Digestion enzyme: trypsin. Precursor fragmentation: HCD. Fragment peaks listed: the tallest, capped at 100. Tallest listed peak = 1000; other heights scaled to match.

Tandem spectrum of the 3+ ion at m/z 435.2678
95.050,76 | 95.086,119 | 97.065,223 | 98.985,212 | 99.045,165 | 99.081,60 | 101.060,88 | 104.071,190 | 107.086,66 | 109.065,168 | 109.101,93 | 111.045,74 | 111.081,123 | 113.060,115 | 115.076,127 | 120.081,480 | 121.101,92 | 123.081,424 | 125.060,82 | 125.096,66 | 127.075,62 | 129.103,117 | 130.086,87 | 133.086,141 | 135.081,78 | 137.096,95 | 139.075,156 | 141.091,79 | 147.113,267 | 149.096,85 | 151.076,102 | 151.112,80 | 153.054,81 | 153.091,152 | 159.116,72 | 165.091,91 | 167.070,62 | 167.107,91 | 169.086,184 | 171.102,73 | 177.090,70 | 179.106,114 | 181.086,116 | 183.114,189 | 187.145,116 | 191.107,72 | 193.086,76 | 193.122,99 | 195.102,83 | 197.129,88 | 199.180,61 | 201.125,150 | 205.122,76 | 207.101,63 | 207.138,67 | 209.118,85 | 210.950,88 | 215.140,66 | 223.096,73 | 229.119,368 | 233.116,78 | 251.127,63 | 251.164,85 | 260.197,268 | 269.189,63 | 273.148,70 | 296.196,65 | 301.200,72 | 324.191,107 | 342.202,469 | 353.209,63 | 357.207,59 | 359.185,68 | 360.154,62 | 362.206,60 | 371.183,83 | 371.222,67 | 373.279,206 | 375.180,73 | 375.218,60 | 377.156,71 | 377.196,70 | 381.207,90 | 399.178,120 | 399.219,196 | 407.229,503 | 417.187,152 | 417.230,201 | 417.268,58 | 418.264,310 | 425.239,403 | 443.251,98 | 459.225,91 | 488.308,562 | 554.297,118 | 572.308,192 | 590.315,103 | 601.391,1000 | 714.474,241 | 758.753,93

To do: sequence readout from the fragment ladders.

Precursor record: m/z 435.2678 | charge 3+ | neutral mass 1302.782 Da.

The y series goes from the C-terminus, and its starting value is water plus a proton (19.018):
y1 147.113: +128.095 = K
y2 260.197: +113.084 = L/I
y3 373.279: +113.082 = L/I
y4 488.308: +115.029 = D
y5 601.391: +113.083 = L/I
y6 714.474: +113.083 = L/I
Delta (MH+ - last y): 589.31 = a gap, not read here

b ladder (N-terminus first), start = proton (1.007):
b2 229.119: +228.112 = possibly D + L/I, or E + V, or M + P
b3 342.202: +113.083 = L/I
b4 443.251: +101.049 = T
b5 590.315: +147.064 = F

Partial sequence: [228.112]LTFLLDLLK. Read L as L or I.

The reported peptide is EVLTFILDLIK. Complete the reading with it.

228.112 = EV (calculated 228.111)
Calculated mass 1302.780 Da; observed 1302.782 Da.

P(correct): 99%
Fragment annotation: 120.081 Imm-F | 129.103 y1-H2O | 130.086 y1-NH3 | 147.113 y1 | 187.145 y3(2+) | 201.125 a2 | 229.119 b2 | 260.197 y2 | 301.200 y5(2+) | 324.191 b3-H2O | 342.202 b3 | 362.206 internal LTF | 373.279 y3 | 425.239 b4-H2O | 443.251 b4 | 488.308 y4 | 572.308 b5-H2O | 590.315 b5 | 601.391 y5 | 714.474 y6